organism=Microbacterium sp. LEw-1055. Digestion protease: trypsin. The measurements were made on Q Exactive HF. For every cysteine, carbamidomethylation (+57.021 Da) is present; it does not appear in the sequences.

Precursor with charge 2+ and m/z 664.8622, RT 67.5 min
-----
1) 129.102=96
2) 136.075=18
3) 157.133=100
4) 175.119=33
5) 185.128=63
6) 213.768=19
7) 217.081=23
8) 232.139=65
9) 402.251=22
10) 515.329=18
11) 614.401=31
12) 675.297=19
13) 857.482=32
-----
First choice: ALTDAGADVIAVGR (firm)
Modifications: none
Chemical formula: C56H97N17O20
Theoretical neutral mass: 1327.7096 Da
Error: +0.2 ppm
Precursor neutral mass: 1327.710 Da
Order not fixed by the main ion series: A1-L2, T3-A5, G6-D8, I10-V12
Interpreted peaks: {"a2": 157.13, "y1": 175.12, "b2": 185.13, "internal TD": 217.08, "y2": 232.14, "y5": 515.33, "y6": 614.40, "y9": 857.48}